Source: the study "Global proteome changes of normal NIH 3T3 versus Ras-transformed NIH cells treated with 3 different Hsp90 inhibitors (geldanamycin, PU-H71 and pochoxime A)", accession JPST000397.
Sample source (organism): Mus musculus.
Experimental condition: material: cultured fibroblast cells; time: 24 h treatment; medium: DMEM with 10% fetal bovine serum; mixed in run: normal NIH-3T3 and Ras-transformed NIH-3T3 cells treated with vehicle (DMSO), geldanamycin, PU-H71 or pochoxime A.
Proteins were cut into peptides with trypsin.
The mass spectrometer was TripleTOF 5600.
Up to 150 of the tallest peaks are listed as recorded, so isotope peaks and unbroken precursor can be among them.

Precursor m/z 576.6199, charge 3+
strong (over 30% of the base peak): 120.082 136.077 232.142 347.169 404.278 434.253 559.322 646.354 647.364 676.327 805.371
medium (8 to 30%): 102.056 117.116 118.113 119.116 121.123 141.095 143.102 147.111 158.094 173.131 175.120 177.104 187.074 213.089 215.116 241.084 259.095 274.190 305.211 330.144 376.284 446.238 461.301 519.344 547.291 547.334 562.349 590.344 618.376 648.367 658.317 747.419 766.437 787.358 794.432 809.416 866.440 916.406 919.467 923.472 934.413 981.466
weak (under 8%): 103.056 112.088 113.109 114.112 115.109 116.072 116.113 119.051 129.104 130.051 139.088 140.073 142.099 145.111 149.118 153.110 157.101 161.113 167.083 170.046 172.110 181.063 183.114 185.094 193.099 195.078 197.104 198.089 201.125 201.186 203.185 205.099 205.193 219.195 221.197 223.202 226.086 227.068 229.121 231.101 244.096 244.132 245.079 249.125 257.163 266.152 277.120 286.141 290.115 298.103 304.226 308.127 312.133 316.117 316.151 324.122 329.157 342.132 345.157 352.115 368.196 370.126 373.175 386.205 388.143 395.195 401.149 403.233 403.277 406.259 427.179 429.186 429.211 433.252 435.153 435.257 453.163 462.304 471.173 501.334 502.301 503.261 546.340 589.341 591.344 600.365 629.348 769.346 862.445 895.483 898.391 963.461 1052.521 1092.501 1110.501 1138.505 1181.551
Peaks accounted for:
175.120,y1
232.142,y2
347.169,y3
446.238,y4
547.291,y5
676.327,y6
805.371,y7
934.413,y8
1138.505,y10
404.278,b1
461.301,b2
590.344,b3
647.364,b4
794.432,b5
923.472,b6
1052.521,b7
1181.551,b8
158.094,y1-17
215.116,y2-17
329.157,y3-18
330.144,y3-17
429.211,y4-17
658.317,y6-18
787.358,y7-18
916.406,y8-18
629.348,b4-18
376.284,a1
562.349,a3
766.437,a5
895.483,a6
173.131,TV-28 internal
177.104,GF-28 internal
183.114,TV-18 internal
201.125,TV internal
205.099,GF internal
241.084,EE-18 internal
249.125,FE-28 internal
259.095,EE internal
277.120,FE internal
316.151,TVD internal
373.175,TVDG internal
102.056,Imm-E
112.088,Imm-R-17
305.211,tag ion
113.109,reporter
114.112,reporter
115.109,reporter
116.113,reporter
117.116,reporter
118.113,reporter
119.116,reporter
462.304,b2 isotope
591.344,b3 isotope
648.367,b4 isotope
Interpretation: [iTRAQ8plex]-VGEGFEEETVDGR
Conf.: fairly high
Theoretical neutral mass: 1726.8317 Da
Explained intensity: 52%
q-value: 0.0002
Protein match: Cellular retinoic acid-binding protein 1 (Crabp1, P62965)
Position in protein: 68-80
Species: Mus musculus
Observed mass: 1726.838 Da
Stretches of unproven order: none